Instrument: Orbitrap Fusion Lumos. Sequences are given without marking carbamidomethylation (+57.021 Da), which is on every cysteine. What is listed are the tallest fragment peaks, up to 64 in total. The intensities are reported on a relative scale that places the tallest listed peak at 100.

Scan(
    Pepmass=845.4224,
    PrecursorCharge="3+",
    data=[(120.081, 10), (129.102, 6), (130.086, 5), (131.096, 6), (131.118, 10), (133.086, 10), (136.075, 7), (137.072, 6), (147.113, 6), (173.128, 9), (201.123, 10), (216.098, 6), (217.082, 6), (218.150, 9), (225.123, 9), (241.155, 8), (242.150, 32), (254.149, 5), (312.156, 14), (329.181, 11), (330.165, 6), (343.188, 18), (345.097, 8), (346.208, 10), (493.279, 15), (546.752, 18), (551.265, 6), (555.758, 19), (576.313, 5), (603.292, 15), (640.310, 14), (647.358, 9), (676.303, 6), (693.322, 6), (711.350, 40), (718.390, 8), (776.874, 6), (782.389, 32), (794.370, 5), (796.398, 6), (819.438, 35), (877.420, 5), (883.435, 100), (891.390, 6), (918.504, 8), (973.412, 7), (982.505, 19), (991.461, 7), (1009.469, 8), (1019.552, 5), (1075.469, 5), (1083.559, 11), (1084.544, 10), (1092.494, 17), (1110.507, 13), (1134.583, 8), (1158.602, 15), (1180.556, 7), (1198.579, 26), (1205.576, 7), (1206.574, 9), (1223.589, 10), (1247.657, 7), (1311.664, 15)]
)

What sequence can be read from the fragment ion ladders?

The precursor at m/z 845.4224, charge 3+, has a neutral mass of 2533.245 Da.

The y-ion series, read from the C-terminus, with a start of 19.018 (water plus a proton):
y1 147.113: +128.095 = K
y2 218.150: +71.037 = A
y3 346.208: +128.058 = Q
y4 493.279: +147.071 = F
y5 640.310: +147.031 = M(+15.99)
y6 711.350: +71.040 = A
y7 782.389: +71.039 = A
y8 883.435: +101.046 = T
y9 982.505: +99.070 = V
y10 1083.559: +101.054 = T
y11 1198.579: +115.020 = D
y12 1311.664: +113.085 = L/I
The gap from the last y ion to the whole peptide (MH+) is 1222.59, which corresponds to a gap (residues unknown)

The b series goes from the N-terminus, and its starting value is a proton (1.007):
b2 242.150: +241.143 = possibly L/I + Q
b3 329.181: +87.031 = S
b 693.322: +364.141 = a gap (residues unknown)
b 794.370: +101.048 = T
b 1009.469: +215.099 = possibly N + T, or Q + S
b 1110.507: +101.038 = T
b 1223.589: +113.082 = L/I

Reading, N- to C-terminus: [241.143 Da]S[364.141 Da]T[215.099 Da]TLLDTVTAAM[Oxidation]FQAK (unresolved stretches are given as masses). L stands for leucine or isoleucine, which have the same mass.

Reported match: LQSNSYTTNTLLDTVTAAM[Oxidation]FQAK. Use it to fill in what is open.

241.143: LQ, 241.143 by calculation
364.141: NSY, 364.138 by calculation
215.099: TN, 215.091 by calculation
Peptide mass: 2533.237 Da (calculated).

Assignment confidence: high, 99%
Peak annotations:
| m/z | ion |
|---|---|
| 147.113 | y1 +K |
| 218.150 | y2 +A |
| 346.208 | y3 +Q |
| 493.279 | y4 +F |
| 640.310 | y5 +M[Oxidation] |
| 711.350 | y6 +A |
| 782.389 | y7 +A |
| 883.435 | y8 +T |
| 982.505 | y9 +V |
| 1083.559 | y10 +T |
| 1198.579 | y11 +D |
| 1311.664 | y12 +L |
| 242.150 | b2 +LQ |
| 329.181 | b3 +S |
| 693.322 | b6 +NSY |
| 794.370 | b7 +T |
| 1009.469 | b9 +TN |
| 1110.507 | b10 +T |
| 1223.589 | b11 +L |
| 129.102 | y1-H2O |
| 130.086 | y1-NH3 |
| 201.123 | y2-NH3 |
| 576.313 | y5-CH4SO |
| 647.358 | y6-CH4SO |
| 718.390 | y7-CH4SO |
| 819.438 | y8-CH4SO |
| 918.504 | y9-CH4SO |
| 1019.552 | y10-CH4SO |
| 1134.583 | y11-CH4SO |
| 1180.556 | y11-H2O |
| 1247.657 | y12-CH4SO |
| 225.123 | b2-NH3 |
| 312.156 | b3-NH3 |
| 676.303 | b6-NH3 |
| 991.461 | b9-H2O |
| 1092.494 | b10-H2O |
| 1205.576 | b11-H2O |
| 1206.574 | b11-NH3 |
| 216.098 | int(QS) |
| 217.082 | int(DT) |
| 330.165 | int(LDT) |
| 120.081 | F immonium |
| 136.075 | Y immonium |
| 1084.544 | y10 13C |